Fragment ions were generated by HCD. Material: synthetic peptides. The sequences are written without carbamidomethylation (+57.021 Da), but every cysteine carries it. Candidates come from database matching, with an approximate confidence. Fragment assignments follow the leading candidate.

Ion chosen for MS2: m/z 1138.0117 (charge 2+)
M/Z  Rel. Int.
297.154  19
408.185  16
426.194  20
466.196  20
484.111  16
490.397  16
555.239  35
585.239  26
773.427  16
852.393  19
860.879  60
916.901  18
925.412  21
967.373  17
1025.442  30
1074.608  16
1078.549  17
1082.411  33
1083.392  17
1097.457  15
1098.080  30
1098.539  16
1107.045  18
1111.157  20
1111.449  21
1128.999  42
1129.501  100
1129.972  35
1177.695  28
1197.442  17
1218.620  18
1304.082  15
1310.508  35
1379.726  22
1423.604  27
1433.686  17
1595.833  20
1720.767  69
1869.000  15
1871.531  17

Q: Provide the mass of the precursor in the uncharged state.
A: With 1.00728 as the proton mass, (m/z − 1.00728) × 2 = 2274.009 Da.

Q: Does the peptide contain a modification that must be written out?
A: No modification to report.

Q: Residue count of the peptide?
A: Residue count: 20.

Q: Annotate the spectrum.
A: y4 585.239, y7 967.373, y8 1082.411, y9 1197.442, y10 1310.508, y11 1423.604, y14 1720.767, y14++ 860.879, y15++ 925.412, y17++ 1025.442, b4 297.154, b5 426.194, b6 555.239, b9 852.393, b11 1078.549, b5-H2O 408.185, b17-H2O++ 916.901, precursor-H2O++ 1128.999, precursor-NH3++ 1129.501

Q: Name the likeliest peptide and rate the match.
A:
* GPAAEEPLSLLDDMNHCYSR | 0.99

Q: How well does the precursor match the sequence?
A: Theoretical m/z = 1138.0095, thus error = +1.9 ppm.

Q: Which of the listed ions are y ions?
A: y4, y7, y8, y9, y10, y11, y14, y15 and y17.

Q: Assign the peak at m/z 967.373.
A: The annotation at m/z 967.373 is y7, which stands for the last 7 residues (MNHCYSR), charge 1+.

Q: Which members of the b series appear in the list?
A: b4, b5, b6, b9 and b11.